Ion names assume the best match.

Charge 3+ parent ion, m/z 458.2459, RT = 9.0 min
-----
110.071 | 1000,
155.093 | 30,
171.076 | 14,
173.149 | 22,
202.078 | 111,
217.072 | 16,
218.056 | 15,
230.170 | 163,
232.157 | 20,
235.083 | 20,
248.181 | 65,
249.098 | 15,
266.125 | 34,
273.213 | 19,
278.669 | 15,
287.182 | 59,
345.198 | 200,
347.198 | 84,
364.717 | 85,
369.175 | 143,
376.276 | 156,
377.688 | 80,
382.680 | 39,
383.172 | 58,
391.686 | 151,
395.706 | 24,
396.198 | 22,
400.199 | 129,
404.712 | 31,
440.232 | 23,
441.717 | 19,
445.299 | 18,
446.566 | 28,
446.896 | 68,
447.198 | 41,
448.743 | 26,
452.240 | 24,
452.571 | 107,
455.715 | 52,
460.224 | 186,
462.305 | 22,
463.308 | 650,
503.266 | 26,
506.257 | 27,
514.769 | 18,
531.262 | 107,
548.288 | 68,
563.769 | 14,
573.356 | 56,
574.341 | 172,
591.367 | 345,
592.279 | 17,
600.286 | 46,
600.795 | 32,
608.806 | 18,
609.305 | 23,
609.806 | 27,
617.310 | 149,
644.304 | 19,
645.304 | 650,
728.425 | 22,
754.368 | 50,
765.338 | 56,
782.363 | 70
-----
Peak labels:
* 376.276 = y1 +K[+229.1629]
* 463.308 = y2 +S
* 232.157 = y2(2+)
* 591.367 = y3 +Q
* 728.425 = y4 +H
* 364.717 = y4(2+)
* 514.769 = y7(2+) +DAN
* 345.198 = b1 +[+229.1629]-N[+0.9840]
* 460.224 = b2 +D
* 531.262 = b3 +A
* 645.304 = b4 +N
* 782.363 = b5 +H
* 391.686 = b5(2+)
* 455.715 = b6(2+) +Q
* 445.299 = y2-18
* 573.356 = y3-18
* 574.341 = y3-17
* 287.182 = y3-18(2+)
* 448.743 = y6-17(2+)
* 506.257 = y7-17(2+)
* 765.338 = b5-17
* 382.680 = b5-18(2+)
* 383.172 = b5-17(2+)
* 447.198 = b6-17(2+)
* 503.266 = a3
* 617.310 = a4
* 754.368 = a5
* 452.240 = precursor-18(3+)
* 452.571 = precursor-17(3+)
* 266.125 = internal HQ
* 110.071 = H immonium
* 230.170 = whole tag
Matches: {"[+229.1629]-N[+0.9840]DANHQSK[+229.1629]": "99%"}
Chemical formula: C51[13C]8H95N15[15N]2O20
Calculated monoisotopic mass: 1371.7148 Da
Backbone bonds with an ion: 7 of 7
Protein: Pyridoxamine 5'-phosphate oxidase (EU348_03595, A0A411DJ08)
Location: 165-172
Observed mass: 1371.716 Da
Order not shown by the fragments: none

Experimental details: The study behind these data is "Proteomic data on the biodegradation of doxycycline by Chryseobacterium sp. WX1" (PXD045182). Source organism: Chryseobacterium sp. P567. Sample details: strain: WX1; material: cells; time: 24 h; medium: doxycycline degradation medium. Digested with trypsin. Instrument: Orbitrap Exploris 480 (fragmentation by HCD).